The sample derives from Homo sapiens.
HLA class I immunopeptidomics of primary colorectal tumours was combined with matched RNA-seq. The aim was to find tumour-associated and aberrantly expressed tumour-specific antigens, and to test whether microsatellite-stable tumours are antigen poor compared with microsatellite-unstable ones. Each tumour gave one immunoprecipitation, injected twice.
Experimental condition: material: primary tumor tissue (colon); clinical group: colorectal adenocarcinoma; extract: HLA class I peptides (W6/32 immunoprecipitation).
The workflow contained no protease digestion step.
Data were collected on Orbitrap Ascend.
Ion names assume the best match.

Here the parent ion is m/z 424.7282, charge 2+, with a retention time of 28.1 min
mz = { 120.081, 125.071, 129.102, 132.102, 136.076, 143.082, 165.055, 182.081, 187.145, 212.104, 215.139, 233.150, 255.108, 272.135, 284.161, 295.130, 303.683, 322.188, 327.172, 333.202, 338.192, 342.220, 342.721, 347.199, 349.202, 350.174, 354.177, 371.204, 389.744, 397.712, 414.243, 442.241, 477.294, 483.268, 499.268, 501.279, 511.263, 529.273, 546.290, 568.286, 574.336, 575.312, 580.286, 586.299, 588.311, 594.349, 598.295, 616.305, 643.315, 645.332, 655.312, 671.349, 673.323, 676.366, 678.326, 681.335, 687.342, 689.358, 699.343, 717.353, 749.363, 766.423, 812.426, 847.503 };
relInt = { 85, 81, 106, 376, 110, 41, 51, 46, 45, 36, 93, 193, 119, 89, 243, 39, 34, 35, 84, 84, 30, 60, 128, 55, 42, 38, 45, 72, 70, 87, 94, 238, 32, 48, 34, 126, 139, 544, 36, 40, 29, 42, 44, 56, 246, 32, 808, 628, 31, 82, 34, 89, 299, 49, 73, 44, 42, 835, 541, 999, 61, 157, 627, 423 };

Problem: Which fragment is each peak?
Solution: 132.102 y1 +L; 233.150 y2 +T; 272.135 b2 +DR; 371.204 b3 +V; 442.241 b4 +A; 529.273 b5 +S; 616.305 b6 +S; 717.353 b7 +T; 215.139 y2-H2O; 255.108 b2-NH3; 354.177 b3-NH3; 511.263 b5-H2O; 598.295 b6-H2O; 699.343 b7-H2O; 350.174 b7-H2O 2+; 414.243 a4; 501.279 a5; 588.311 a6; 689.358 a7

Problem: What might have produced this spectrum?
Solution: DRVASSTL, probability 99%